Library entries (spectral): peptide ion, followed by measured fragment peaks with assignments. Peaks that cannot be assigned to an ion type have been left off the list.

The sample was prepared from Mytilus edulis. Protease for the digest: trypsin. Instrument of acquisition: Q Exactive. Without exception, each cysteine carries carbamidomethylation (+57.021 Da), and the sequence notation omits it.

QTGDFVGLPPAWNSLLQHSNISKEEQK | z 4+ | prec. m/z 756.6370
Mz 266.150 Int 13 "internal PPA", Mz 384.148 Int 14 "b4-H2O", Mz 385.133 Int 21 "b4-NH3"
Mz 386.202 Int 10 "y3-H2O", Mz 532.206 Int 13 "b5-NH3", Mz 533.257 Int 10 "y4"
Mz 549.233 Int 13 "b5", Mz 661.349 Int 13 "y5", Mz 687.308 Int 33 "b7-H2O"
Mz 688.302 Int 26 "b7-NH3", Mz 705.317 Int 28 "b7", Mz 730.373 Int 28 "y6-H2O"
Mz 736.044 Int 61 "y19 3+", Mz 736.379 Int 100 "y19 3+ 13C", Mz 748.383 Int 33 "y6"
Mz 800.393 Int 19 "b8-H2O", Mz 801.390 Int 21 "b8-NH3", Mz 818.401 Int 20 "b8"
Mz 861.460 Int 13 "y7", Mz 877.949 Int 11 "y15 2+", Mz 878.449 Int 14 "y15 2+ 13C"
Mz 970.988 Int 14 "y16 2+", Mz 975.509 Int 16 "y8", Mz 1006.508 Int 23 "y17 2+"
Mz 1055.043 Int 37 "y18 2+", Mz 1055.542 Int 62 "y18 2+ 13C", Mz 1062.547 Int 30 "y9"
Mz 1103.562 Int 40 "y19 2+", Mz 1199.601 Int 27 "y10", Mz 1327.655 Int 11 "y11"
Conf.: 0.99

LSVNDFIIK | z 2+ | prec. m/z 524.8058
Mz 84.081 Int 10 "imm K-NH3", Mz 86.097 Int 100 "imm L/I", Mz 87.055 Int 1 "imm N"
Mz 120.080 Int 13 "imm F", Mz 129.102 Int 11 "y1-H2O", Mz 130.086 Int 7 "y1-NH3"
Mz 147.113 Int 14 "y1", Mz 159.113 Int 7 "internal SV-CO", Mz 173.128 Int 21 "a2"
Mz 183.113 Int 2 "b2-H2O", Mz 187.108 Int 3 "internal SV", Mz 201.123 Int 14 "b2"
Mz 230.076 Int 4 "internal ND", Mz 260.195 Int 7 "y2", Mz 261.159 Int 2 "internal FI"
Mz 263.102 Int 2 "internal DF", Mz 282.180 Int 1 "b3-H2O", Mz 329.145 Int 4 "internal VND"
Mz 373.281 Int 8 "y3", Mz 376.185 Int 2 "internal DFI", Mz 377.143 Int 15 "internal NDF"
Mz 416.175 Int 5 "internal SVND", Mz 476.212 Int 4 "internal VNDF", Mz 490.228 Int 8 "internal NDFI"
Mz 520.346 Int 6 "y4", Mz 635.375 Int 1 "y5", Mz 676.329 Int 2 "b6"
Mz 732.395 Int 1 "y6-NH3", Mz 749.415 Int 19 "y6", Mz 848.487 Int 14 "y7"
Mz 935.519 Int 17 "y8"
Conf.: 0.99

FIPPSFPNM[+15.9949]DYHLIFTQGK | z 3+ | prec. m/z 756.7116
Mz 186.123 Int 13 "y2-H2O", Mz 204.133 Int 50 "y2", Mz 233.165 Int 90 "a2"
Mz 282.144 Int 16 "y5-NH3 2+", Mz 315.165 Int 31 "y3-NH3", Mz 332.192 Int 28 "y3"
Mz 429.212 Int 41 "internal PPSF", Mz 433.241 Int 73 "y4", Mz 553.801 Int 44 "y9 2+"
Mz 580.306 Int 86 "y5", Mz 637.636 Int 14 "y16 3+", Mz 640.303 Int 13 "internal PPSFPN"
Mz 669.989 Int 58 "y17 3+", Mz 693.392 Int 100 "y6", Mz 781.867 Int 15 "y13-NH3 2+"
Mz 790.381 Int 67 "y13 2+", Mz 790.878 Int 98 "y13 2+ 13C", Mz 806.474 Int 74 "y7"
Mz 943.532 Int 38 "y8", Mz 1515.754 Int 13 "y13-CH4SO", Mz 1579.745 Int 13 "y13"
Conf.: 0.99

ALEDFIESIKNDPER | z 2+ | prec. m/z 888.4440
Mz 157.133 Int 19 "a2", Mz 175.119 Int 18 "y1", Mz 185.129 Int 21 "b2"
Mz 199.108 Int 4 "internal PE-CO", Mz 215.139 Int 5 "internal LE-CO", Mz 227.066 Int 3 "internal ED-H2O"
Mz 227.104 Int 7 "internal PE", Mz 243.133 Int 4 "internal LE", Mz 245.075 Int 7 "internal ED"
Mz 263.102 Int 5 "internal DF", Mz 342.130 Int 5 "internal DPE", Mz 358.160 Int 7 "internal LED"
Mz 392.143 Int 8 "internal EDF", Mz 401.213 Int 100 "y3", Mz 429.195 Int 9 "b4"
Mz 516.237 Int 7 "y4", Mz 576.263 Int 15 "b5", Mz 630.273 Int 12 "y5"
Mz 758.379 Int 26 "y6", Mz 871.468 Int 6 "y7", Mz 958.489 Int 28 "y8"
Mz 1087.530 Int 61 "y9", Mz 1200.615 Int 26 "y10", Mz 1347.678 Int 18 "y11"
Mz 1375.677 Int 17 "b12", Mz 1462.728 Int 6 "y12", Mz 1591.770 Int 19 "y13"
Conf.: 0.99